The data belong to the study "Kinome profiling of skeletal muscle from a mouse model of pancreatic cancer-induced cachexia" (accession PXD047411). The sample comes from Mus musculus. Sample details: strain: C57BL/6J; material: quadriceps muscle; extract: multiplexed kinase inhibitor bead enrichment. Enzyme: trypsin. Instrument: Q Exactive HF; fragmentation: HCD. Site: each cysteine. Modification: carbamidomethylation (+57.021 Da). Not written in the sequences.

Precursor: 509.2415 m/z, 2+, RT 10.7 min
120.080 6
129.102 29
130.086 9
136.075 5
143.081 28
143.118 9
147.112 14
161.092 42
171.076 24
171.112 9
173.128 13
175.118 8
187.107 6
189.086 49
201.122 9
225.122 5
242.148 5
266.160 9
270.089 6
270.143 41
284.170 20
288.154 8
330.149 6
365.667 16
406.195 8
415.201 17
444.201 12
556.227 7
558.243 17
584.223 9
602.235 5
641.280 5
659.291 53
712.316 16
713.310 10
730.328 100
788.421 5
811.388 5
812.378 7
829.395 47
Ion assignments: 147.112 = y1 +K | 284.170 = y2 +H | 444.201 = y3 +C | 558.243 = y4 +N | 659.291 = y5 +T | 330.149 = y5 2+ | 730.328 = y6 +A | 365.667 = y6 2+ | 829.395 = y7 +V | 415.201 = y7 2+ | 189.086 = b2 +ST | 288.154 = b3 +V | 129.102 = y1-H2O | 130.086 = y1-NH3 | 266.160 = y2-H2O | 641.280 = y5-H2O | 712.316 = y6-H2O | 811.388 = y7-H2O | 406.195 = y7-H2O 2+ | 171.076 = b2-H2O | 270.143 = b3-H2O | 161.092 = a2 | 143.118 = int VA-CO | 171.112 = int VA | 173.128 = int TV-CO | 201.122 = int TV
Interpretation: STVATNCHK - high
Calculated monoisotopic mass: 1016.4709 Da; Error: -2.4 ppm; Explained intensity: 84%; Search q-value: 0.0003; Protein match: Titin (Ttn, A2ASS6); Observed mass: 1016.468 Da; Cleavage: one end was not made by the enzyme